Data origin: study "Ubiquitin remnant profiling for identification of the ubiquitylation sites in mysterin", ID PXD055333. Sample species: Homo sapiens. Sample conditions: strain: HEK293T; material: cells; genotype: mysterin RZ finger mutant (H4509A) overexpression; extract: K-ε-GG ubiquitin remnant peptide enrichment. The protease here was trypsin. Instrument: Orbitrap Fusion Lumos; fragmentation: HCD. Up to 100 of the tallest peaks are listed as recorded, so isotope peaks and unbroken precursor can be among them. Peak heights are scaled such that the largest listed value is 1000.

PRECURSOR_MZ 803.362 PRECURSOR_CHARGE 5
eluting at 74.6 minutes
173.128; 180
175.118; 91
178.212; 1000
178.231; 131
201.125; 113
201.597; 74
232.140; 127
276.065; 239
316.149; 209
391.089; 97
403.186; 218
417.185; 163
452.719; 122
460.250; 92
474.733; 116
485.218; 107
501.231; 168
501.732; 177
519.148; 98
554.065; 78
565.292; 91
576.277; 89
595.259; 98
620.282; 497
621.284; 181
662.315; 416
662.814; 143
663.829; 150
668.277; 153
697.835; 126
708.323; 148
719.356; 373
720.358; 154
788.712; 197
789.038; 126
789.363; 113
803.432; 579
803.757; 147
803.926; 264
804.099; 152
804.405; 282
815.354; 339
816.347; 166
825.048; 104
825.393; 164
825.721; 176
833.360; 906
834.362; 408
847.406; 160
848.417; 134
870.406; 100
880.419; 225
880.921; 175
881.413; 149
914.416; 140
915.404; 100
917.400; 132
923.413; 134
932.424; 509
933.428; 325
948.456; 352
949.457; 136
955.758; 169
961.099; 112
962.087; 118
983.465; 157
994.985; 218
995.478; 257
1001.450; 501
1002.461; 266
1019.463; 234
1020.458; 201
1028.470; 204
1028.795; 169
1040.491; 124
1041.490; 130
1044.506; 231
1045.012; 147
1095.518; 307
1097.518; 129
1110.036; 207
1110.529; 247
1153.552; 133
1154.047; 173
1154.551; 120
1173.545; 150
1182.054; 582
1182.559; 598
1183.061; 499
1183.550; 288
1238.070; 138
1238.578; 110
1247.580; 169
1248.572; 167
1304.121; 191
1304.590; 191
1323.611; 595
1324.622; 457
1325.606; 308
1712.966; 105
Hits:
1. EAFHSNFVSLDC[Carbamidomethyl]DQGSMVTQHGK[GG]PMFTQVC[Carbamidomethyl]VEGR [very high]
Modified residues: carbamidomethylation on C12, a diglycine remnant of ubiquitin on K23 and carbamidomethylation on C30
Taxon: Homo sapiens
Peak identities: 173.128 is internal SL-CO; 175.118 is y1; 201.125 is internal SL; 232.140 is y2; 276.065 is internal DC[Carbamidomethyl]; 316.149 is internal SLD; 417.185 is b7^2; 460.250 is y4; 474.733 is y8^2; 485.218 is b4; 501.231 is b9-H2O^2; 501.732 is b9-H2O^2 isotope; 519.148 is internal DC[Carbamidomethyl]DQ; 620.282 is y5; 621.284 is y5 isotope; 662.315 is y11^2; 662.814 is y11^2 isotope; 668.277 is b6-H2O; 719.356 is y6; 720.358 is y6 isotope; 815.354 is b7-H2O; 833.360 is b7; 834.362 is b7 isotope; 847.406 is y7; 848.417 is y7 isotope; 880.419 is y14^2; 880.921 is y14^2 isotope; 914.416 is b8-H2O; 915.404 is b8-NH3; 932.424 is b8; 933.428 is b8 isotope; 948.456 is y8; 949.457 is y8 isotope; 961.099 is y24^3; 994.985 is y16^2; 995.478 is y16^2 isotope; 1001.450 is b9-H2O; 1002.461 is b9-H2O isotope; 1019.463 is b9; 1020.458 is b9 isotope; 1044.506 is y17^2; 1045.012 is y17^2 isotope; 1095.518 is y9; 1110.036 is y18^2; 1110.529 is y18^2 isotope; 1153.552 is y19^2; 1154.047 is y19^2 isotope; 1154.551 is y19^2 2nd isotope; 1173.545 is y20-NH3^2; 1182.054 is y20^2; 1182.559 is y20^2 isotope; 1183.061 is y20^2 2nd isotope; 1247.580 is b11; 1323.611 is y11; 1324.622 is y11 isotope